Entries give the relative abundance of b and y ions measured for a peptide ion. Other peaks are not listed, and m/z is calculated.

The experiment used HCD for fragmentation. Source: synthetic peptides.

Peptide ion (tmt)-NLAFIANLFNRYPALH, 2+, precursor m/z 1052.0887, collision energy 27
• 156.077[270] y1
• 269.161[60] y2
• 344.213[60] b1
• 437.251[240] y4
• 457.297[120] b2
• 528.334[190] b3
• 600.314[60] y5
• 675.403[150] b4
• 752.435[40] b11^2+
• 756.415[40] y6
• 788.487[180] b5
• 833.967[80] b12^2+
• 859.524[120] b6
• 870.458[50] y7
• 882.493[40] b13^2+
• 918.012[170] b14^2+
• 973.567[60] b7
• 974.554[999] b15^2+
• 1017.526[70] y8
• 1086.651[70] b8
• 1130.611[30] y9
• 1233.719[50] b9
• 1244.653[80] y10
• 1315.691[160] y11
• 1428.775[80] y12
• 1503.863[50] b11
• 1575.843[60] y13
• 1646.880[30] y14
• 1666.927[60] b12
• 1948.101[30] b15

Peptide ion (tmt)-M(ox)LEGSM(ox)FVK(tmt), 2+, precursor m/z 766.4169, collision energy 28
• 376.276[999] y1
• 377.206[470] b1
• 475.344[220] y2
• 490.290[200] b2
• 578.318[30] y8^2+
• 619.332[400] b3
• 622.413[160] y3
• 676.354[70] b4
• 763.386[80] b5
• 769.448[80] y4
• 856.480[40] y5
• 910.421[50] b6
• 913.501[270] y6
• 1042.544[100] y7
• 1057.490[50] b7
• 1155.628[140] y8

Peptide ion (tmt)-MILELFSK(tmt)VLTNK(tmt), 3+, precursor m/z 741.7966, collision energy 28
• 361.211[428] b1
• 376.276[143] y1
• 474.295[428] b2
• 490.319[285] y2
• 580.892[143] y6^2+
• 587.379[143] b3
• 591.366[571] y3
• 624.408[428] y7^2+
• 697.942[428] y8^2+
• 704.450[571] y4
• 710.936[714] b8^2+
• 716.421[428] b4
• 754.484[571] y9^2+
• 760.470[999] b9^2+
• 803.519[428] y5
• 817.012[856] b10^2+
• 819.006[428] y10^2+
• 829.505[143] b5
• 867.536[285] b11^2+
• 875.548[714] y11^2+
• 924.557[143] b12^2+
• 932.090[856] y12^2+
• 976.574[143] b6

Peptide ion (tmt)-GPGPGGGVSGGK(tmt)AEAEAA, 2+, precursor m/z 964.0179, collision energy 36
• 287.192[999] b1
• 384.244[140] b2
• 441.266[649] b3
• 595.340[150] b5
• 652.362[180] b6
• 683.896[300] b12^2+
• 709.383[240] b7
• 743.889[80] y15^2+
• 783.936[410] b14^2+
• 808.451[320] b8
• 820.926[260] y17^2+
• 883.976[659] b16^2+
• 895.484[170] b9
• 919.494[589] b17^2+
• 975.531[130] y8
• 1032.552[210] y9
• 1119.584[340] y10
• 1332.696[90] y13
• 1389.717[90] y14
• 1486.770[150] y15

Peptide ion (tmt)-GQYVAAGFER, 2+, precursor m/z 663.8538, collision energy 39
• 175.119[999] y1
• 287.192[290] b1
• 304.162[70] y2
• 415.250[460] b2
• 451.230[30] y3
• 508.251[90] y4
• 578.314[569] b3
• 650.326[160] y6
• 677.382[500] b4
• 748.419[380] b5
• 819.456[210] b6
• 876.478[320] b7
• 912.457[100] y8
• 1023.546[70] b8
• 1040.516[50] y9
• 1152.589[100] b9

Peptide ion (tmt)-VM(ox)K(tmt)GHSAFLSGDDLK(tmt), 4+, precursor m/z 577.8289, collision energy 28
• 245.184[40] y2^2+
• 302.697[13] y3^2+
• 343.209[53] b5^3+
• 372.220[186] b6^3+
• 376.276[999] y1
• 388.721[13] y5^2+
• 395.899[506] b7^3+
• 432.237[80] y6^2+
• 444.921[972] b8^3+
• 482.616[333] b9^3+
• 488.779[40] y7^2+
• 489.360[400] y2
• 511.627[240] b10^3+
• 514.310[120] b5^2+
• 530.634[80] b11^3+
• 557.826[93] b6^2+
• 568.976[346] b12^3+
• 593.344[266] b7^2+
• 604.387[266] y3
• 607.319[480] b13^3+
• 645.013[40] b14^3+
• 666.879[426] b8^2+
• 719.414[133] y4
• 723.421[226] b9^2+
• 766.937[67] b10^2+
• 776.435[240] y5
• 795.447[27] b11^2+
• 852.961[27] b12^2+
• 863.467[280] y6
• 910.474[120] b13^2+
• 976.551[40] y7
• 1123.620[13] y8